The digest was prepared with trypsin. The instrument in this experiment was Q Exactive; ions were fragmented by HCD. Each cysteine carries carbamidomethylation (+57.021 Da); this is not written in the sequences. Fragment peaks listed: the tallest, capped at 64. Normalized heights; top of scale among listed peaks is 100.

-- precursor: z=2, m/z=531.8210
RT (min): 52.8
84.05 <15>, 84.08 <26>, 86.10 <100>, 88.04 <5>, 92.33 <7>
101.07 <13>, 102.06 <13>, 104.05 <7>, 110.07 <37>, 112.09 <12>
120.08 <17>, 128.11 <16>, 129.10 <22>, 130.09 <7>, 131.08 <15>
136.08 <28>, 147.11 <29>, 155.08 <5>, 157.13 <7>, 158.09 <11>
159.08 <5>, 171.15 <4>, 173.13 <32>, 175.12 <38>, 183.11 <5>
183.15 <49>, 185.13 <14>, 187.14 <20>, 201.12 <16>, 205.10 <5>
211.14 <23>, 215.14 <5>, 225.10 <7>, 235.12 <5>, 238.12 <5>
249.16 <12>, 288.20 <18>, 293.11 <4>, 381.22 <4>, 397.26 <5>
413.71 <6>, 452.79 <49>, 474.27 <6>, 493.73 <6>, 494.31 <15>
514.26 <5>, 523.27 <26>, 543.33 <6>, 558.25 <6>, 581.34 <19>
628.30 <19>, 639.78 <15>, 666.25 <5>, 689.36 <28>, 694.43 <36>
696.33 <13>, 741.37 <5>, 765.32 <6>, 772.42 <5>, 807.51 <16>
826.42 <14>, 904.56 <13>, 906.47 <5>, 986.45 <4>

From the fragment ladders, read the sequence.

The precursor ion at m/z 531.8210 carries charge 2+, so its neutral mass is 1061.627 Da.

We read the y series from the C-terminus, starting from water plus a proton (19.018):
y1 147.11: +128.09 = K
y3 397.26: +250.15 = possibly H + L/I (order not shown)
y4 494.31: +97.05 = P
y5 581.34: +87.03 = S
y6 694.43: +113.09 = L/I
y7 807.51: +113.08 = L/I
y8 904.56: +97.05 = P
The whole peptide (MH+) lies 158.07 above the last y ion, matching possibly A + S, or G + T (order not shown)

Reading, N- to C-terminus: {158.07}PLLSP{250.15}K (unresolved stretches are given as masses). Read L as L or I.

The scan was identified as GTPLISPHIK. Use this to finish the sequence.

158.07: GT, 158.069 by calculation
250.15: HI, 250.143 by calculation
The peptide's calculated mass is 1061.623 Da.

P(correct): 0.99
Fragment annotation: imm. K-NH3 (84.08); imm. L/I (86.10); imm. H (110.07); y1-H2O (129.10); y1-NH3 (130.09); a2 (131.08); y1 (147.11); b2 (159.08); b3-H2O (238.12); y3 (397.26); y8++ (452.79); y4 (494.31); y5 (581.34); y6 (694.43); y7 (807.51); y8 (904.56)